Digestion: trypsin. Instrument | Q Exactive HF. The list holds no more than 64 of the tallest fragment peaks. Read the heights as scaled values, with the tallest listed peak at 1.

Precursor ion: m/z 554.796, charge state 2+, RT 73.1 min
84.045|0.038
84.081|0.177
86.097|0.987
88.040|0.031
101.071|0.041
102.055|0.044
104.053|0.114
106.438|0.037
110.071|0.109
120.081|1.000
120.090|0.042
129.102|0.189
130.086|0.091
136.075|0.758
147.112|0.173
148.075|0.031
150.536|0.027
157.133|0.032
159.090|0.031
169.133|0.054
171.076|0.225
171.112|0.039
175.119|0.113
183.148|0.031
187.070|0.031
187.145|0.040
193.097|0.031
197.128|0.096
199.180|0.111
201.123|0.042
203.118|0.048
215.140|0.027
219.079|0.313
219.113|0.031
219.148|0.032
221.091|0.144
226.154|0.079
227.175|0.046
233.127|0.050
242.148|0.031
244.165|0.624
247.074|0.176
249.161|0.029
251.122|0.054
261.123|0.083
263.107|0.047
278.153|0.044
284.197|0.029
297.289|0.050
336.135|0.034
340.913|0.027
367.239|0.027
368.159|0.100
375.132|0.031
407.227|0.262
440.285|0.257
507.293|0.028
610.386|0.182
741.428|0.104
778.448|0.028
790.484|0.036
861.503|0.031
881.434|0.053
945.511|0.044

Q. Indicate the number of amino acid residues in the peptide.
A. Residues: 10.

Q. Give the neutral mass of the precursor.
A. Evaluating 2 × (m/z − 1.00728) gives 1107.577 Da.

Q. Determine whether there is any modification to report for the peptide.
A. Nope.

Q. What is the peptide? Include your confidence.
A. YGFMGIPVPK
Estimated confidence: firm, 99%

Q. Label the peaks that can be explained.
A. 84.081 -> imm K-NH3 | 86.097 -> imm L/I | 104.053 -> imm M | 120.081 -> imm F | 129.102 -> y1-H2O | 130.086 -> y1-NH3 | 136.075 -> imm Y | 147.112 -> y1 | 169.133 -> internal-PV-CO | 171.112 -> internal-GI | 193.097 -> a2 | 197.128 -> internal-PV | 221.091 -> b2 | 226.154 -> y2-H2O | 244.165 -> y2 | 336.135 -> internal-GFM | 368.159 -> b3 | 440.285 -> y4 | 610.386 -> y6 | 741.428 -> y7 | 945.511 -> y9

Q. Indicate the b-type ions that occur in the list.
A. b2 and b3.

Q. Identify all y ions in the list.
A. y1, y2, y4, y6, y7 and y9.

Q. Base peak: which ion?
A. Ion imm F is the peak at m/z 120.081: the immonium ion of phenylalanine.

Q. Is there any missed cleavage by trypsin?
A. Missed cleavages: none.